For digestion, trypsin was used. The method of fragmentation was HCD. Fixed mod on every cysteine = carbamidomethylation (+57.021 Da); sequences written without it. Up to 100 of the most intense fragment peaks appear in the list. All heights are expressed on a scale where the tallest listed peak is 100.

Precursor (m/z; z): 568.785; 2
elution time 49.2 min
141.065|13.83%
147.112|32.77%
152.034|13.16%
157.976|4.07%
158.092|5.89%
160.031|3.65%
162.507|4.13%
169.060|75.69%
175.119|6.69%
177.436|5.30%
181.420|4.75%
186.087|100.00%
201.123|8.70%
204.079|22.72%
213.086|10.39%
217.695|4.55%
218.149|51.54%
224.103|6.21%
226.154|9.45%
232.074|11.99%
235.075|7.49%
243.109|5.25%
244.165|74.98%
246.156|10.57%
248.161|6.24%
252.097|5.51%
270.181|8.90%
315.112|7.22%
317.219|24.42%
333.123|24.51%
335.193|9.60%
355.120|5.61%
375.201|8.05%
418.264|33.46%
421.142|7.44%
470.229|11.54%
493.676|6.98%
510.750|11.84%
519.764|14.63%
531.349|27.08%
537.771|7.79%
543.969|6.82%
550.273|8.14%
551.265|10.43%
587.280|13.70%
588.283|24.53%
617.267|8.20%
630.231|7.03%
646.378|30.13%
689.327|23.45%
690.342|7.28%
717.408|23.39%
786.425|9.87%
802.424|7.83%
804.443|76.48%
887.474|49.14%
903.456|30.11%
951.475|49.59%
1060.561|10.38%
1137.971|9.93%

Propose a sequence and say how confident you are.
GQM[+15.9949]SADLTVAK
How sure: 99%

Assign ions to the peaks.
ion	m/z
y1	147.112
y2	218.149
y3	317.219
y4	418.264
y5	531.349
y6	646.378
y7	717.408
y8	804.443
y9	951.475
b2	186.087
b3	333.123
y2-NH3	201.123
y8-H2O	786.425
b2-NH3	169.060
b3-H2O	315.112
a2	158.092
int(M[+15.9949]S)	235.075

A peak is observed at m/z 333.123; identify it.
The signal at m/z 333.123 is annotated b3: the first 3 residues (GQM), charge 1+.

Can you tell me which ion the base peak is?
The peak at m/z 186.087 is b2: the first 2 residues (GQ), charge 1+.

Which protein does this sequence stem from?
Uncharacterized protein (Bd2533, Q6MK77, Bdellovibrio bacteriovorus), residues 137 to 147.